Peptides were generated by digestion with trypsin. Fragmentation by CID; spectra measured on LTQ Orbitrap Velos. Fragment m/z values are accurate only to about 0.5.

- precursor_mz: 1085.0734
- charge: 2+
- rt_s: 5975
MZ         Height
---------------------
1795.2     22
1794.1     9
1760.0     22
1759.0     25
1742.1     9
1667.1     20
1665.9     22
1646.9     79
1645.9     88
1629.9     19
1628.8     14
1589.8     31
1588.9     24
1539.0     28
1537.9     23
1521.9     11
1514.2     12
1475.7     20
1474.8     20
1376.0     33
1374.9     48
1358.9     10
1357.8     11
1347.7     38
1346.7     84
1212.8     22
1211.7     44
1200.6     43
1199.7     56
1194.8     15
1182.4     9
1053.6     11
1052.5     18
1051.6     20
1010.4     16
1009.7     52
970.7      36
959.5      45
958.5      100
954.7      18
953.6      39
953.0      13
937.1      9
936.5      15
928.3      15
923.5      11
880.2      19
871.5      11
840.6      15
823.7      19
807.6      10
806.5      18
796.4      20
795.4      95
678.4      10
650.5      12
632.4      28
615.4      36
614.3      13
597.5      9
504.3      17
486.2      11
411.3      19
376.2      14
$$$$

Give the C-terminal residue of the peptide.
Lysine (K)

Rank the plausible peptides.
LAILLGNQFIQYYQQNDK
Posterior probability: 0.99

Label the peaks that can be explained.
- 376.2: y(3)
- 411.3: b(4)
- 486.2: y(4)-H2O
- 504.3: y(4)
- 614.3: y(5)-H2O
- 632.4: y(5)
- 678.4: b(7)-NH3
- 795.4: y(6)
- 796.4: y(6) isotope
- 806.5: b(8)-NH3
- 807.6: b(8)-NH3 isotope
- 823.7: b(8) or y(13)^2+
- 880.2: y(14)^2+
- 936.5: y(15)^2+
- 953.6: b(9)-NH3
- 954.7: b(9)-NH3 isotope
- 958.5: y(7)
- 959.5: y(7) isotope
- 970.7: b(9)
- 1194.8: b(11)-NH3
- 1199.7: y(9)
- 1200.6: y(9) isotope
- 1211.7: b(11)
- 1212.8: b(11) isotope
- 1346.7: y(10)
- 1347.7: y(10) isotope
- 1357.8: b(12)-NH3
- 1358.9: b(12)-NH3 isotope
- 1374.9: b(12)
- 1376.0: b(12) isotope
- 1474.8: y(11)
- 1475.7: y(11) isotope
- 1537.9: b(13)
- 1588.9: y(12)
- 1628.8: y(13)-NH3
- 1645.9: y(13)
- 1646.9: y(13) isotope
- 1665.9: b(14)
- 1667.1: b(14) isotope
- 1759.0: y(14)
- 1760.0: y(14) isotope
- 1794.1: b(15)

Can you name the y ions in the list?
y3, y4, y5, y6, y7, y9, y10, y11, y12, y13, y14 and y15.